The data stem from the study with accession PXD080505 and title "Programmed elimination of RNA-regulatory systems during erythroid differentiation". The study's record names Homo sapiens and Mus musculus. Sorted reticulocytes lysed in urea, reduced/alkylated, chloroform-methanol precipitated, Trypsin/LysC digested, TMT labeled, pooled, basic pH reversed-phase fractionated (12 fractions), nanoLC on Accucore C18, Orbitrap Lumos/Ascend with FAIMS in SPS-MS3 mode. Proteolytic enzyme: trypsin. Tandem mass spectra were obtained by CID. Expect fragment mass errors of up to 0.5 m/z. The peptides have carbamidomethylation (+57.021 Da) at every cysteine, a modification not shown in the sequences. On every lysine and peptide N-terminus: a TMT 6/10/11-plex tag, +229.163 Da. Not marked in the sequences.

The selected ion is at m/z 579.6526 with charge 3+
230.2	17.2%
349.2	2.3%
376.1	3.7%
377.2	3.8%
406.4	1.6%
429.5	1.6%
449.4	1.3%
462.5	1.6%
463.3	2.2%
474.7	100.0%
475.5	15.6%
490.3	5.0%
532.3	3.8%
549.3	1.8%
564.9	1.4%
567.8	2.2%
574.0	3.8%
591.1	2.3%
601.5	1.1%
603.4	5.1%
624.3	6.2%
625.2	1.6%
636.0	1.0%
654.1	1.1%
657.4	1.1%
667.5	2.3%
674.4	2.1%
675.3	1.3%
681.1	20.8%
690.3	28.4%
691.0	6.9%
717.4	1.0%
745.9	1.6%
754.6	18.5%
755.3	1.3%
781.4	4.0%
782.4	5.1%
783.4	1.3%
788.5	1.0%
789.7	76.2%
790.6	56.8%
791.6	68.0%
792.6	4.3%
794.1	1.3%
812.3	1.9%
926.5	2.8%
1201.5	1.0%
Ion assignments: {"681.1": "y9^2", "624.3": "y8^2", "603.4": "b3", "490.3": "b2", "377.2": "b1", "532.3": "y6^2", "376.1": "y1", "926.5": "y5", "349.2": "a1", "463.3": "b6^2", "567.8": "y7^2", "674.4": "b4"}
Candidates, best first:
* FLLADNLYCK + a sodium ion in place of a proton (+21.982 Da) (site open): possible
Measured neutral mass: 1735.936 Da